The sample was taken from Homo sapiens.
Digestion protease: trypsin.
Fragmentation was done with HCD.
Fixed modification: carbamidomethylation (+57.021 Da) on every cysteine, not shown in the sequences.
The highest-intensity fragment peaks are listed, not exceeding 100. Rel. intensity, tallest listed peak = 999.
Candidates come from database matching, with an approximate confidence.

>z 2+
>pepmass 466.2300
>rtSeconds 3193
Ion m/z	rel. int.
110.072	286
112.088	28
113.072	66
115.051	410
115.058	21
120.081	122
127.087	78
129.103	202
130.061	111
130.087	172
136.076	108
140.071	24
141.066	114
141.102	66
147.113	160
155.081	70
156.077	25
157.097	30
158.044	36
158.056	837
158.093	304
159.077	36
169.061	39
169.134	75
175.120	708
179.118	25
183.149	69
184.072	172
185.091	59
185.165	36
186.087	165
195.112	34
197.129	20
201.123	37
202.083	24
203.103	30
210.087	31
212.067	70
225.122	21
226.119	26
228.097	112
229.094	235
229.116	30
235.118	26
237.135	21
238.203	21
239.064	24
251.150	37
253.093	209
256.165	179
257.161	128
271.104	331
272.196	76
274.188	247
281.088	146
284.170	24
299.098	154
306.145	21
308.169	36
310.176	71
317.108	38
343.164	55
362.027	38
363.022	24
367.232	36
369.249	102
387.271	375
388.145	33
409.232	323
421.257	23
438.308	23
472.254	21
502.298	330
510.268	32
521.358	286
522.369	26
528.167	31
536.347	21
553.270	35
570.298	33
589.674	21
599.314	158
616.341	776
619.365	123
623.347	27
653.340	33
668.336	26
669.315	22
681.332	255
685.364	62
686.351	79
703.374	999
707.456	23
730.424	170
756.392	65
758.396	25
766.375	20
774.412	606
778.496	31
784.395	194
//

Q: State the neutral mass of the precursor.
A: From (m/z − 1.00728) × 2 we get 930.445 Da.

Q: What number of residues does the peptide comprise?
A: The peptide has 8 residues.

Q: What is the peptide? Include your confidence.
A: (+43.01)-NASNDIVR (0.90)

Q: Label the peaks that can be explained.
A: y1 at 175.120, y2 at 274.188, y3 at 387.271, y4 at 502.298, y5 at 616.341, y6 at 703.374, y7 at 774.412, b1 at 158.056, b2 at 229.094, y1-17 at 158.093, y2-17 at 257.161, y5-17 at 599.314, y6-18 at 685.364, y6-17 at 686.351, b2-17 at 212.067, b3-17 at 299.098, b5-17 at 528.167, a1 at 130.061, internal AS-18 at 141.066, internal AS at 159.077, internal SN-18 at 184.072, internal DI-28 at 201.123, internal SN at 202.083, internal DI at 229.116, internal SND at 317.108, internal NDI at 343.164, internal ASND at 388.145, Imm-R-17 at 112.088

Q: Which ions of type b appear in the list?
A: b1 and b2.

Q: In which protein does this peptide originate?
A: 26S proteasome non-ATPase regulatory subunit 1 (PSMD1, Q99460), residues 467 to 474.